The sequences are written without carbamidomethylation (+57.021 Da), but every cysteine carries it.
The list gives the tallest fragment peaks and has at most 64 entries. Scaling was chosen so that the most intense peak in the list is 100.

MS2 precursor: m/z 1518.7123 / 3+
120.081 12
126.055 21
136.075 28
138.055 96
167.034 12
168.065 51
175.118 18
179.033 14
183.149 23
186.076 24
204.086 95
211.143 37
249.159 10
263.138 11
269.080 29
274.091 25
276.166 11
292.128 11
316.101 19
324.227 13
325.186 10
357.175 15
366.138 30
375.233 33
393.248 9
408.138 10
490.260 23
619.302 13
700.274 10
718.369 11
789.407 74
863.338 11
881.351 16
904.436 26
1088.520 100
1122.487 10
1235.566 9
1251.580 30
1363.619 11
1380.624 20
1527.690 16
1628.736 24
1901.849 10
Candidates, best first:
1) IYEDSDSALQLQDFYQEVANPLLSSVTFEYPSN[Deamidated]AVEDVTR, probability 90%
Modified residues: deamidation on N33 | Elemental formula: C202H301N47O73 | Theoretical neutral mass: 4553.1286 Da | Precursor mass error: -3.0 ppm | Explained intensity: 57% | Backbone bonds with an ion: 16 of 39 | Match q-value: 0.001 | Taxon: Rattus norvegicus | Neutral mass: 4553.115 Da
Peak labels: 175.118: y1 +R, 276.166: y2 +T, 375.233: y3 +V, 490.260: y4 +D, 619.302: y5 +E, 718.369: y6 +V, 789.407: y7 +A, 904.436: y8 +N[Deamidated], 1088.520: y10 +PS, 1251.580: y11 +Y, 1380.624: y12 +E, 1527.690: y13 +F, 1628.736: y14 +T, 881.351: b8, 1122.487: b10 +LQ, 1235.566: b11 +L, 863.338: b8-H2O, 249.159: a2, 183.149: internal-PL-CO, 211.143: internal-PL, 292.128: internal-YQ, 324.227: internal-PLL, 325.186: internal-NPL, 357.175: internal-LQD, 408.138: internal-YED, 120.081: imm F, 136.075: imm Y

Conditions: The material is from Rattus norvegicus. Recorded for this sample: method: nanoLC-MS/MS, data-dependent acquisition, label-free. The proteins underwent trypsin digestion.